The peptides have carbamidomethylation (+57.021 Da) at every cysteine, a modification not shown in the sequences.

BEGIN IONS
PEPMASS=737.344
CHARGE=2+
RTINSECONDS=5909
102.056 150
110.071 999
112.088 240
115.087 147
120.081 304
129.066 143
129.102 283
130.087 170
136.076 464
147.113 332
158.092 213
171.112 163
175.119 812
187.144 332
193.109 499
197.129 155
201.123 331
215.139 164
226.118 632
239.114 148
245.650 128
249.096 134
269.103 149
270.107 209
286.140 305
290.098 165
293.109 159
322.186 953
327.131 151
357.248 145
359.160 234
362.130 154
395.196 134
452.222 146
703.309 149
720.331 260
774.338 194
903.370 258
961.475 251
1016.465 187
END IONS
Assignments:
- y2+, 322.186
- y1+, 175.119
- imm. Y, 136.076
- b3+, 286.140
- imm. F, 120.081
- imm. R-NH3, 112.088
- y1-NH3+, 158.092
- y6+, 774.338
- y8+, 1016.465
- int(SSD), 290.098
- b2+, 171.112
- imm. E, 102.056
Interpretation: LGDATIEYSSDFR
Est. probability: 0.99
Formula: C64H96N16O24 | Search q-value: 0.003 | Species: Chlamydomonas reinhardtii | Measured neutral mass: 1472.673 Da | Order not fixed by the main ion series: L1-G2, A4-T5, I6-E7, Y8-D11

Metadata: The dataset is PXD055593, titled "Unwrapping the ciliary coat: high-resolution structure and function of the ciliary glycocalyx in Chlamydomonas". The sample was sourced from Chlamydomonas reinhardtii. Experimental condition: strain: M32; genotype: wild type; material: isolated cilia. Digested with trypsin. Instrument: Q Exactive HF (fragmentation by HCD).